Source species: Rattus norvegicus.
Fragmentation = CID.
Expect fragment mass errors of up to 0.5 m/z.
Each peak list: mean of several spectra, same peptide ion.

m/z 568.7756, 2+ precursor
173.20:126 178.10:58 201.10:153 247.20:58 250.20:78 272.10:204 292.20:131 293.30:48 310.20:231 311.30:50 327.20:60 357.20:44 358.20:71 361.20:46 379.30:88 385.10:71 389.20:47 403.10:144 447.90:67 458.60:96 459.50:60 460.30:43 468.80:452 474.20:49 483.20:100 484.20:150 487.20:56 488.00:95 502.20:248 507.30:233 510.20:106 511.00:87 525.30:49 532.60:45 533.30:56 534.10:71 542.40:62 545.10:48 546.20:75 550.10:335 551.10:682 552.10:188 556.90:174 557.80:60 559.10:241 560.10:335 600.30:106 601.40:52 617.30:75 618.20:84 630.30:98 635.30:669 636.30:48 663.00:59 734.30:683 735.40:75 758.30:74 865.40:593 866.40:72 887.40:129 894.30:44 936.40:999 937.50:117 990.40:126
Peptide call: SLAMVQQECK (confidence 99%)
Mods: none | Formula: C46H81N13O16S2 | Calculated monoisotopic mass: 1135.5366 Da | Bond coverage: 9 of 9 | From protein: Afamin (Afm, P36953) | Location: 408-417 | Species: Rattus norvegicus
Annotated peaks: 173.20: a2, 201.10: b2, 250.20: y2, 272.10: b3, 361.20: y3-H2O, 379.30: y3, 385.10: b4-H2O, 403.10: b4, 468.80: y8²⁺, 474.20: a5, 484.20: b5-H2O, 502.20: b5, 507.30: y4, 525.30: y9²⁺, 560.10: parent-H2O²⁺, 617.30: y5-H2O, 618.20: y5-NH3, 630.30: b6, 635.30: y5, 636.30: y5+i, 734.30: y6, 735.40: y6+i, 758.30: b7, 865.40: y7, 866.40: y7+i, 887.40: b8, 936.40: y8, 937.50: y8+i, 990.40: b9